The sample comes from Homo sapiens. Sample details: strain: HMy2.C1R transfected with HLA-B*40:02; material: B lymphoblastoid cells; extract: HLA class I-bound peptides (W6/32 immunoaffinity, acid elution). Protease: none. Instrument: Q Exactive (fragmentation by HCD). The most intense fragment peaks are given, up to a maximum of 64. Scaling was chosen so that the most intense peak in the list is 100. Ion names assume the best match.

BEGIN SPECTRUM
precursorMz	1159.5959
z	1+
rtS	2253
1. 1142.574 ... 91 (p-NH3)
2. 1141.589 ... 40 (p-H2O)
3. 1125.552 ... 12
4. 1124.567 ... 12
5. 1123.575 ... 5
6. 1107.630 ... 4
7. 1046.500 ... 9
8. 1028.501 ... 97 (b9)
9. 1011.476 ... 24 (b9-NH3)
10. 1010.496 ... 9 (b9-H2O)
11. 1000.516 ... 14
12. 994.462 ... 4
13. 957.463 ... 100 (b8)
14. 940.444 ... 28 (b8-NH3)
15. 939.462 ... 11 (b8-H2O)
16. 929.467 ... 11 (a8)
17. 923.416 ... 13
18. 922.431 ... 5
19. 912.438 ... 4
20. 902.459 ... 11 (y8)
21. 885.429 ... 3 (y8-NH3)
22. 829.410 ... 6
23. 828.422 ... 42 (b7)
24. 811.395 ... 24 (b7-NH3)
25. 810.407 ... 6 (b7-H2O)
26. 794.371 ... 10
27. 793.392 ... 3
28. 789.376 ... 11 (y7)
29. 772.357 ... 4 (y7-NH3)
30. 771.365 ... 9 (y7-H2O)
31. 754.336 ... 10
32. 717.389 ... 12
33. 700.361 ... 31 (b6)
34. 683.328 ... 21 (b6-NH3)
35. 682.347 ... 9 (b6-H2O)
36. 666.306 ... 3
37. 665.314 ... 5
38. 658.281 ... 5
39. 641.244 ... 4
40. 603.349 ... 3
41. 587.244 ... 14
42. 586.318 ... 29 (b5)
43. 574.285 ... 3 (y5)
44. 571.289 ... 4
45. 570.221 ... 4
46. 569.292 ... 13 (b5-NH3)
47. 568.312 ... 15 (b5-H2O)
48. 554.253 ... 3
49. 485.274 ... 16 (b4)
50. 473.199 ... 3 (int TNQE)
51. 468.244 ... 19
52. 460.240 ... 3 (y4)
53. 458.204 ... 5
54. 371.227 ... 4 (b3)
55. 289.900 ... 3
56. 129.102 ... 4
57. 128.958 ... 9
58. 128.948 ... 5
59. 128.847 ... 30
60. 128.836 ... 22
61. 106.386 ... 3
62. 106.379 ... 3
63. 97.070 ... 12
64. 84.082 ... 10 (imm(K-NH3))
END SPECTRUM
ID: KEINTNQEAL 99%
PTMs: none
Elemental formula: C48H82N14O19
Error: +0.5 ppm
Intensity explained: 71%
Bond coverage: 8 of 9
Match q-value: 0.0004
Protein's organism: Homo sapiens